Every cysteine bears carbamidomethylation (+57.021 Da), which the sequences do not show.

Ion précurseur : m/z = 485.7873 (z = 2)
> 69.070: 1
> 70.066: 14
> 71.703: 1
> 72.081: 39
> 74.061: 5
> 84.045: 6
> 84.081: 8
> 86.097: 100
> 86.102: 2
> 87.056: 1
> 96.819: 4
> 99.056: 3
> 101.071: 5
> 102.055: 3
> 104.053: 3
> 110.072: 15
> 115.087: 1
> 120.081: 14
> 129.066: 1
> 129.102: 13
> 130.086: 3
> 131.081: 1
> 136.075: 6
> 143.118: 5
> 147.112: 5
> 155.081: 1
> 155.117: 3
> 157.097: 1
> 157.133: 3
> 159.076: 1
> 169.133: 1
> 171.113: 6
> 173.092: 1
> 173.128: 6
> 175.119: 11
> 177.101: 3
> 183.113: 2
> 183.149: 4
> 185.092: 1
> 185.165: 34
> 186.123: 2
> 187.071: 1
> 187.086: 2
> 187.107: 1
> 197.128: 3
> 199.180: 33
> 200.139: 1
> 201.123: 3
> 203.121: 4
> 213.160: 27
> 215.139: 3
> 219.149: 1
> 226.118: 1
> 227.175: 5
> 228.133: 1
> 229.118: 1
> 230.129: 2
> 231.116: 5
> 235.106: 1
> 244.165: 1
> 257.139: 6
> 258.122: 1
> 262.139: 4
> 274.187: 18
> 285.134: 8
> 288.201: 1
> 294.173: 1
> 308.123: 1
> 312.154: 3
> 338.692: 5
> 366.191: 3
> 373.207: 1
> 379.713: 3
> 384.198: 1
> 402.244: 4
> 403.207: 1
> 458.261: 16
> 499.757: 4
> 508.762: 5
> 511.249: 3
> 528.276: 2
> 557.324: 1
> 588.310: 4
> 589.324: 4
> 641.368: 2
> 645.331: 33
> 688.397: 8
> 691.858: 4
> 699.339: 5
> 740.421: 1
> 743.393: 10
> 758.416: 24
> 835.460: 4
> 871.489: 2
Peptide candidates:
#1 VLIGGEINR - 98%
Chemical formula: C42H75N13O13 | Monoisotopic mass: 969.5607 Da | Mass error: -0.7 ppm | Intensity explained: 54% | Bonds covered: 5 of 8 | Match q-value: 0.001 | Order taken from the database: V1-L2, G5-E6, I7-N8
Peak annotations: 86.097: imm L/I | 72.081: imm V | 185.165: a2 | 645.331: y6 | 199.180: internal LI-CO | 213.160: b2 | 758.416: y7 | 175.119: y1 | 84.045: imm E-H2O | 171.113: internal IG | 143.118: internal IG-CO | 227.175: internal LI | 588.310: y5 | 402.244: y3 | 102.055: imm E | 379.713: y7^2 | 228.133: internal IN | 87.056: imm N | 159.076: internal GE-CO | 200.139: internal IN-CO | 187.071: internal GE

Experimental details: Recorded for this sample: organism: Synechococcus; treatment: cyanophage infection. The sample was digested using trypsin. The instrument was Q Exactive, and the fragmentation method was HCD.